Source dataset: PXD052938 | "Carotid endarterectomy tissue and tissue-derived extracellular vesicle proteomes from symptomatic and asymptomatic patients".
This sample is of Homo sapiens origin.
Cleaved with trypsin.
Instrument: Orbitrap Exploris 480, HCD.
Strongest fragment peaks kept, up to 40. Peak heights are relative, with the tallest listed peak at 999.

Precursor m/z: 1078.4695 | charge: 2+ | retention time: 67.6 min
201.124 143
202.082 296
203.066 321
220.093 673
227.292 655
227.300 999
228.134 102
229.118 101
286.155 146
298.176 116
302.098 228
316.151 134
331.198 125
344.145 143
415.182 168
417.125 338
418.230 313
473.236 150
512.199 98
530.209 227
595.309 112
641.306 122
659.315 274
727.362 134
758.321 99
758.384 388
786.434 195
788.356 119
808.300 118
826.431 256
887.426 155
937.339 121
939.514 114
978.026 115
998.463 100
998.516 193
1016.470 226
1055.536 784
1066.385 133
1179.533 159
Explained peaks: 202.082 = y2-18, 203.066 = y2-17, 220.093 = y2, 286.155 = b2, 302.098 = int DAD, 316.151 = y3-17, 344.145 = int DLD, 415.182 = int DLDA, 417.125 = int DADD, 641.306 = b6-18, 659.315 = b6, 758.384 = b7, 887.426 = b8, 998.463 = b9-18, 1016.470 = b9, 1179.533 = b10
Sequences that fit: {"VWTSGQVEEYDLDADDINS": "high, 90%"}
Modifications: none | Calculated mass: 2154.9229 Da | Intensity explained: 41% | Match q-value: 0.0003 | Specificity: one end was not made by the enzyme | Order taken from the database: V1-W2, T3-Q6, D11-I17, N18-S19